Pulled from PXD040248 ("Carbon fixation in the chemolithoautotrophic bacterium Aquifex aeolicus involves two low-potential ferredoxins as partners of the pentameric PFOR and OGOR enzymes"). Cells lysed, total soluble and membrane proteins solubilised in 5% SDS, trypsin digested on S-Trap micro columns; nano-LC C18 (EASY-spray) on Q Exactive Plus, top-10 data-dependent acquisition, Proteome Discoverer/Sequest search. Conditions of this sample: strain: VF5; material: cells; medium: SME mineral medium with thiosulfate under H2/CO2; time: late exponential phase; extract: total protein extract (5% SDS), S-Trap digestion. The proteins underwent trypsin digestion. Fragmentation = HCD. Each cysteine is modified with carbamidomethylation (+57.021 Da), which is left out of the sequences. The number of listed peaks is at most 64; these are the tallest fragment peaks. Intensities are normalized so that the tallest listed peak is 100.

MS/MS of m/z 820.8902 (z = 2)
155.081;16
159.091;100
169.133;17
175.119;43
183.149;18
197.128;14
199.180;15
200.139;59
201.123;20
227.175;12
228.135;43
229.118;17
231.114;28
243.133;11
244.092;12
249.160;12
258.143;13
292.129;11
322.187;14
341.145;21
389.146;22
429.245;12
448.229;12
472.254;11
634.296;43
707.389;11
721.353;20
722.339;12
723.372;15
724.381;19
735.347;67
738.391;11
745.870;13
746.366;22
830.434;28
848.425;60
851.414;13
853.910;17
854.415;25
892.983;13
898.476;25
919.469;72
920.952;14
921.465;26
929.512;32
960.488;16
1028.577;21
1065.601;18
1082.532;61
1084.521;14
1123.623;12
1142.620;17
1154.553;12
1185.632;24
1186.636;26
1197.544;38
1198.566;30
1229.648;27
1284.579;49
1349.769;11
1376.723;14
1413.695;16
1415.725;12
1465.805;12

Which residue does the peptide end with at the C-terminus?
The residue is arginine (R).

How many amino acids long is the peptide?
14 amino acid residues.

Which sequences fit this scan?
1. GIWSDYALTGECLR	high

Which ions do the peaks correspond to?
175.119 is y1, 448.229 is y3, 634.296 is y5, 735.347 is y6, 848.425 is y7, 919.469 is y8, 1082.532 is y9, 1197.544 is y10, 1284.579 is y11, 830.434 is y7-H2O, 389.146 is internal WSD, 159.091 is immonium W

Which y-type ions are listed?
y1, y3, y5, y6, y7, y8, y9, y10 and y11.

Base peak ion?
m/z 159.091 corresponds to immonium W, i.e. the immonium ion of tryptophan.